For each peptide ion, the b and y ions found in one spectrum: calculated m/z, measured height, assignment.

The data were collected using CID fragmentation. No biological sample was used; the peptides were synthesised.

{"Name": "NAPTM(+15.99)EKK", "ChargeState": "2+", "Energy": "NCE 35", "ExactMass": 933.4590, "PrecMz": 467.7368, "peak_mz": [147.113,186.087,275.208,276.147,283.140,375.197,384.188,394.684,404.250,410.715,531.223,551.286,652.333,660.266,749.386,788.361,820.423], "relInt": [3,18,13,1,2,80,1,1,2,18,1,1,2,10,100,3,1], "ion": ["y1","b2","y2","y4^2","b3","y6^2","b4","b7^2","y3","y7^2","b5","y4","y5","b6","y6","b7","y7"]}

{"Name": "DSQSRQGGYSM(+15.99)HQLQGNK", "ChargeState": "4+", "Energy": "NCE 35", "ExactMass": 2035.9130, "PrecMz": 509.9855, "peak_mz": [147.113,203.066,261.156,275.484,287.633,318.177,331.125,344.193,351.662,353.506,380.173,407.861,408.683,412.722,418.157,426.868,445.875,446.236,486.240,488.561,493.541,529.756,531.235,559.320,569.606,573.922,574.258,607.249,611.288,612.292,639.798,641.303,668.309,675.778,687.378,702.317,732.338,739.807,759.338,796.350,816.359,824.437,853.905,860.379,961.450,971.473,1058.505], "relInt": [1,6,1,1,2,1,1,1,4,1,2,2,2,1,1,2,4,4,4,5,1,9,1,2,100,3,3,6,7,79,7,4,13,1,1,1,9,1,1,1,1,1,1,1,1,1,1], "ion": ["y1","b2","y2","y7^3","b5^2","y3","b3","y6^2","b6^2","y9^3","b7^2","y10^3","b8^2","y7^2","b4","y11^3","y12^3","y4","y8^2","y13^3","b13^3","y9^2","b14^3","y5","y15^3","b15^3","b5","b11^2","y10^2","y16^3","y11^2","y17^3","y12^2","b12^2","y6","b6","y13^2","b13^2","b7","b14^2","b8","y7","y15^2","b15^2","y17^2","y8","y9"]}

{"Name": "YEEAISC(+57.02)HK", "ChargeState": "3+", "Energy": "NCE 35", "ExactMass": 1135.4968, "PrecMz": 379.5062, "peak_mz": [142.589,147.113,266.121,284.172,293.113,322.663,358.181,422.703,444.202,487.224,493.193,495.703,531.234,606.277,644.318,693.309,715.356,844.398,853.340], "relInt": [1,16,27,3,48,8,19,100,11,88,26,4,53,4,8,1,5,1,1], "ion": ["y2^2","y1","y4^2","y2","b2","y5^2","y6^2","y7^2","y3","y8^2","b4","b8^2","y4","b5","y5","b6","y6","y7","b7"]}

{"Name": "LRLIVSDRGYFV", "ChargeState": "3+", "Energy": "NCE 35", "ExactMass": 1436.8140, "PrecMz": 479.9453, "peak_mz": [192.142,248.684,265.155,270.192,298.218,321.174,341.734,378.687,383.277,399.248,422.203,428.218,471.738,485.239,496.361,505.809,528.280,584.822,587.341,595.429,641.341,660.875,682.461,756.367,797.488,843.400,942.468,1173.674], "relInt": [1,1,12,1,2,1,1,1,1,1,4,1,1,1,3,1,1,1,40,2,1,100,1,1,1,4,1,1], "ion": ["b3^2","b4^2","y2","b2","b5^2","y5^2","b6^2","y6^2","b3","b7^2","y7^2","y3","y8^2","y4","b4","b9^2","y9^2","y10^2","b10^2","b5","y5","b11^2","b6","y6","b7","y7","y8","b10"]}

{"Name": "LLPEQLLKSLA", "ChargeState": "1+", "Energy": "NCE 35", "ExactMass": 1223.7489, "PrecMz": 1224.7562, "peak_mz": [418.266,453.271,531.350,581.329,644.434,694.413,772.493,807.497,901.535,935.592,998.588,1022.624,1111.672,1135.708], "relInt": [15,6,3,83,10,100,14,78,9,19,61,59,3,43], "ion": ["y4","b4","y5","b5","y6","b6","y7","b7","y8","b8","y9","b9","y10","b10"]}